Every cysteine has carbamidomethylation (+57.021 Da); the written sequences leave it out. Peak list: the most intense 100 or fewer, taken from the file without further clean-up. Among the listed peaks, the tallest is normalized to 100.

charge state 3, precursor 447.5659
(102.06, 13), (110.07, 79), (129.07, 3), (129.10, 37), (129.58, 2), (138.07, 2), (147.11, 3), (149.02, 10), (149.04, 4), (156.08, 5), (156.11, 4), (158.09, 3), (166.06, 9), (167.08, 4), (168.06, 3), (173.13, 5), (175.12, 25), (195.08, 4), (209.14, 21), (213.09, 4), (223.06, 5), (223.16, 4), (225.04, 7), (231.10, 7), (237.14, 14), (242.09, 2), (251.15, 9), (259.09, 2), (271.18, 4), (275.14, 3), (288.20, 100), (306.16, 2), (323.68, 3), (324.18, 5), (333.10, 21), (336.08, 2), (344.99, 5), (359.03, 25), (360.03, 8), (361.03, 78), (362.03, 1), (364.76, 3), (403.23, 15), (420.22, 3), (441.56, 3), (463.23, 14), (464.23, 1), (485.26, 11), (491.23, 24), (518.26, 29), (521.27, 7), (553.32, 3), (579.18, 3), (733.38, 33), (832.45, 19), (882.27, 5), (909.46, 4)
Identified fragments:
102.06,a1
110.07,H immonium
158.09,y1-NH3
175.12,y1
209.14,int HV-CO
223.16,int IH-CO
231.10,a2
237.14,int HV
251.15,int IH
259.09,b2
271.18,y2-NH3
288.20,y2
323.68,y5++
403.23,y3
441.56,p-H2O+++
485.26,y8++
491.23,b4-H2O
518.26,y4
733.38,y6
832.45,y7
Proposed sequence: EEIHVSKDDIR, confident, 99%
Modified residues: none
Chemical formula: C56H93N17O21
Error: +2.0 ppm
Matched intensity: 58%
Bonds covered: 9 of 10
Protein match: Electron transfer flavoprotein subunit alpha (TPE_1253, S5ZZM0)
Observed mass: 1339.676 Da
Order taken from the database: none

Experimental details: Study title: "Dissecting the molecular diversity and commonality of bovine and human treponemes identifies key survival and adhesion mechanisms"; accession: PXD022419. Conditions of this sample: organism: Treponema pedis; material: cell pellet. Enzyme: trypsin. These spectra were measured on Q Exactive.